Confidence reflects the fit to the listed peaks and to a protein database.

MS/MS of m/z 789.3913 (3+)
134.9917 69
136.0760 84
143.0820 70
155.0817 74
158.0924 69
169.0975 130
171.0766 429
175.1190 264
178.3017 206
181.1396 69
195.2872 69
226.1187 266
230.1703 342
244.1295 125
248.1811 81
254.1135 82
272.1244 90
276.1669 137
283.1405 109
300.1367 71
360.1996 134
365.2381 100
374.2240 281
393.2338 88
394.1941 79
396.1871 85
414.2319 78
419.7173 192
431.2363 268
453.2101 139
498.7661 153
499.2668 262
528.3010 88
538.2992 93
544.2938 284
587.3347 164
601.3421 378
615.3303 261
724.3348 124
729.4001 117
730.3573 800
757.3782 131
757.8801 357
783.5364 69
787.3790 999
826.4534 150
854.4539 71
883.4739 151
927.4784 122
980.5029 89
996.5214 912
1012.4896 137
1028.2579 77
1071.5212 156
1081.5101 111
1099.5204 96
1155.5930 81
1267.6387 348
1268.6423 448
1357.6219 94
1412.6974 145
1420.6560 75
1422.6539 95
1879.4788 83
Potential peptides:
#1 (+229.16)-GSP(+15.99)GADGPAGSP(+15.99)GTP(+15.99)GPQGIAGQR	0.70
#2 other	0.30
Marked peaks:
175.1190 y1
360.1996 y3
431.2363 y4
601.3421 y6
729.4001 y7
826.4534 y8
883.4739 y9
996.5214 y10
498.7661 y10++
1267.6387 y13
374.2240 b2
544.2938 b4
615.3303 b5
730.3573 b6
787.3790 b7
1012.4896 b10
1099.5204 b11
158.0924 y1-NH3
1081.5101 b11-H2O
587.3347 a5
1071.5212 a11
143.0820 int P(+15.99)G-CO
155.0817 int GP
169.0975 int PA
171.0766 int P(+15.99)G
226.1187 int PQ
254.1135 int P(+15.99)GT-H2O
272.1244 int P(+15.99)GT
283.1405 int GPQ
396.1871 int P(+15.99)GPQ
453.2101 int P(+15.99)GPQG
230.1703 tag ion
1268.6423 y13 13C

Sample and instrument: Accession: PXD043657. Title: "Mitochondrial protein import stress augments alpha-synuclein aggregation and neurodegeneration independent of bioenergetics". Species of origin: Mus musculus. Sample conditions: material: spinal cord, Triton X-100 insoluble fraction; extract: 0.5% Triton X-100 insoluble fraction. Protease used: trypsin. Tandem mass spectra were obtained on Orbitrap Fusion Lumos.